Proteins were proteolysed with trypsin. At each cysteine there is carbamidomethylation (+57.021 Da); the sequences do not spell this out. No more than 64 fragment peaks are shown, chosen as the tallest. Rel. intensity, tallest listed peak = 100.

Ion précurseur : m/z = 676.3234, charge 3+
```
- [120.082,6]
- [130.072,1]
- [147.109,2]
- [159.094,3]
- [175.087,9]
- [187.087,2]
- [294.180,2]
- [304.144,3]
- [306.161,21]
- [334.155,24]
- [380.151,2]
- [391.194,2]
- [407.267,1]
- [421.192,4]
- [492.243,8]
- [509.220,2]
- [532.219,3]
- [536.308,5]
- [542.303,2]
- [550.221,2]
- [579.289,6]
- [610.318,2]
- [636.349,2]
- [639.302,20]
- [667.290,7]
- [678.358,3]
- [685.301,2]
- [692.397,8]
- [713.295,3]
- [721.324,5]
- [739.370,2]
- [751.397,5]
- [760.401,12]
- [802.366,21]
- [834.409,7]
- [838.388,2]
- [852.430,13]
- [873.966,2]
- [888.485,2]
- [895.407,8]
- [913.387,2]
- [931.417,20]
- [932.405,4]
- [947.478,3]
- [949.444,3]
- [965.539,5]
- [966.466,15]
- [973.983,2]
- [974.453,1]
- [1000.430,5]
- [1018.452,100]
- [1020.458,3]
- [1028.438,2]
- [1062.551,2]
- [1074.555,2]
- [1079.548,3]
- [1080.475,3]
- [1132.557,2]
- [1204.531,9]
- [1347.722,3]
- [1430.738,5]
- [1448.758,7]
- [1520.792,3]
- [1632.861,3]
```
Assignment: DPLHEELLGQGCVFQER (confidence 90%)
Chemical formula: C87H135N25O29S
Intensity explained: 10%
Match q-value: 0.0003
Order taken from the database: D1-E6, G9-Q10, F14-R17
Labelled peaks: 120.082 (imm. F), 579.289 (y4), 678.358 (y5), 721.324 (b6), 834.409 (b7), 838.388 (y6), 895.407 (y7), 947.478 (b8), 1080.475 (y9), 1132.557 (b10)